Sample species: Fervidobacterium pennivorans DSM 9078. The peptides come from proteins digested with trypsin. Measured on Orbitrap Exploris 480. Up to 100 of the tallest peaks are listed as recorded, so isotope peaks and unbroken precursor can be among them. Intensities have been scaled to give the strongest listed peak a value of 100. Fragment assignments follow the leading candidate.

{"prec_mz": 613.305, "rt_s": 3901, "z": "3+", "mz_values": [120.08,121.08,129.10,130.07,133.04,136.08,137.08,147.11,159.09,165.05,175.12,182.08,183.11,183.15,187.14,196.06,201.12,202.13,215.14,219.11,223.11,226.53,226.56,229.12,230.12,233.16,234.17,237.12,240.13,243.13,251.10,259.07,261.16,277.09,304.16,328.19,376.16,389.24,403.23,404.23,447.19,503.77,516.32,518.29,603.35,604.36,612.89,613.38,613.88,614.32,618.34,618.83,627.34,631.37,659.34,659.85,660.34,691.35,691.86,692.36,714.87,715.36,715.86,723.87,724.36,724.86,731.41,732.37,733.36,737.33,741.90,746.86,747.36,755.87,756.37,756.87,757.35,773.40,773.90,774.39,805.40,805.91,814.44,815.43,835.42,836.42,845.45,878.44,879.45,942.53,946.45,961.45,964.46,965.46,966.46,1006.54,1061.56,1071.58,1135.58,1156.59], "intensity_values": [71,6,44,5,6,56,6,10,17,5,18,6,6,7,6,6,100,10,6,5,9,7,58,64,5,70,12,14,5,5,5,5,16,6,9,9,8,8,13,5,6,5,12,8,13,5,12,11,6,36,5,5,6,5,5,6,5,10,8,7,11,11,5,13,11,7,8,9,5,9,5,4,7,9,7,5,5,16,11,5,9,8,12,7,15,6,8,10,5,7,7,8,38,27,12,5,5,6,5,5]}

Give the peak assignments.
175.12: y1 +R, 304.16: y2 +E, 403.23: y3 +V, 516.32: y4 +I, 603.35: y5 +S, 731.41: y6 +Q, 878.44: y7 +M[Oxidation], 1006.54: y8 +K, 503.77: y8^2, 1135.58: y9 +E, 691.35: y11^2 +M[Oxidation]V, 755.87: y12^2 +E, 805.40: y13^2 +V, 229.12: b2 +DL, 328.19: b3 +V, 814.44: y7-CH4SO, 942.53: y8-CH4SO, 1071.58: y9-CH4SO, 723.87: y12-CH4SO^2, 746.86: y12-H2O^2, 747.36: y12-NH3^2, 773.40: y13-CH4SO^2, 201.12: a2, 376.16: int(VEM[Oxidation]), 202.13: a2 iso1, 230.12: b2 iso1, 404.23: y3 iso1, 604.36: y5 iso1, 724.36: y12-CH4SO^2 iso1, 724.86: y12-CH4SO^2 iso2, 756.37: y12^2 iso1, 756.87: y12^2 iso2, 773.90: y13-CH4SO^2 iso1, 805.91: y13^2 iso1, 879.45: y7 iso1

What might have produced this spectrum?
{"DLVEM[Oxidation]VEKM[Oxidation]QSIVER": 0.99}
Probably mixed in: FIESMVEIEK (2+), giving 147.11: y1, 261.16: b2, 389.24: y3, 518.29: y4, 835.42: y7, 964.46: y8